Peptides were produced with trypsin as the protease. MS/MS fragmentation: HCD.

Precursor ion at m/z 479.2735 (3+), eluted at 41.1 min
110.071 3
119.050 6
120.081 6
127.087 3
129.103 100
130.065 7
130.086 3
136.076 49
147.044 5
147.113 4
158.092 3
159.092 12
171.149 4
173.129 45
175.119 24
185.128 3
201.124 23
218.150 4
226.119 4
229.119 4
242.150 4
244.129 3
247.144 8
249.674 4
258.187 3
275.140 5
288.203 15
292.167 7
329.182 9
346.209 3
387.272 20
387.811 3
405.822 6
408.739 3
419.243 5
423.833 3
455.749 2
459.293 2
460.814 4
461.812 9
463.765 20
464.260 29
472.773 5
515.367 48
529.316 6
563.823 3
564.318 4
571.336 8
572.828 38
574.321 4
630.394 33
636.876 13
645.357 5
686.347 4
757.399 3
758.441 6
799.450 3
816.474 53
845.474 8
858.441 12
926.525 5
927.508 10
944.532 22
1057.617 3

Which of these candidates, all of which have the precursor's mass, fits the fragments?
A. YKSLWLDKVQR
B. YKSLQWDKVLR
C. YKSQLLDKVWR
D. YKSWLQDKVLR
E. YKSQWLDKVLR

The answer is B, YKSLQWDKVLR. The b and y ions that match come to 10 for A, 15 for B, 8 for C, 12 for D and 11 for E.

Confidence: 0.99
Ions assigned:
136.076	Y immonium
158.092	y1-NH3
159.092	W immonium
173.129	internal SL-CO
175.119	y1
201.124	internal SL
242.150	internal LQ
244.129	internal DK
249.674	y4-NH3++
258.187	y4++
275.140	b2-NH3
288.203	y2
292.167	b2
329.182	internal SLQ
387.272	y3
408.739	y6++
463.765	y7-H2O++
464.260	y7-NH3++
472.773	y7++
515.367	y4
529.316	y8++
563.823	y9-H2O++
564.318	y9-NH3++
572.828	y9++
630.394	y5
636.876	y10++
799.450	y6-NH3
816.474	y6
926.525	y7-H2O
927.508	y7-NH3
944.532	y7
1057.617	y8